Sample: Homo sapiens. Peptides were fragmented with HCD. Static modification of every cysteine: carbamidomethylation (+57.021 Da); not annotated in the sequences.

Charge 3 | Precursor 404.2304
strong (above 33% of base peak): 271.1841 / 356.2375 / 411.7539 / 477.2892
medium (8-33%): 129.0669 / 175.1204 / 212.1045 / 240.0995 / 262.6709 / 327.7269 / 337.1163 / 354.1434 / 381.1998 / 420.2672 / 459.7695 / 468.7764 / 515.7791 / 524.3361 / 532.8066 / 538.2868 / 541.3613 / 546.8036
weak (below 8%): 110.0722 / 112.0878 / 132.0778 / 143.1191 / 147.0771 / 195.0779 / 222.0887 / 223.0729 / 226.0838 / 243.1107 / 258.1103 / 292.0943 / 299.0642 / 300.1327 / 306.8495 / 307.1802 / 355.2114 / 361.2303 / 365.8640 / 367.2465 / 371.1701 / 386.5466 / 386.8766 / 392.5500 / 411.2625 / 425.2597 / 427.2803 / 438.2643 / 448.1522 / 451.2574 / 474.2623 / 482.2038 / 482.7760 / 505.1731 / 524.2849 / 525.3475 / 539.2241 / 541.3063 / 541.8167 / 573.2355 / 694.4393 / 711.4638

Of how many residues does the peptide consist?
A total of 10 residues.

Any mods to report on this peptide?
Negative.

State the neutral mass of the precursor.
1209.669 Da, from (m/z − 1.00728) × 3.

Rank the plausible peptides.
1. EQNQGLPLRR (almost certain, 99%)

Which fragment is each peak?
112.09: imm(R-NH3); 175.12: y1; 240.10: b2-H2O; 243.11: internal QN; 258.11: b2; 262.67: y4-NH3++; 271.18: y4++; 300.13: internal NQG; 327.73: y5++; 354.14: b3-H2O; 356.24: y6++; 367.25: internal PLR; 371.17: internal QNQ; 411.75: y7-NH3++; 420.27: y7++; 427.28: y3-NH3; 468.78: y8-NH3++; 477.29: y8++; 482.20: b4-H2O; 524.34: y4-NH3; 532.81: y9-NH3++; 539.22: b5-H2O; 541.36: y4; 694.44: y6-NH3; 711.46: y6

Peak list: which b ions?
b2.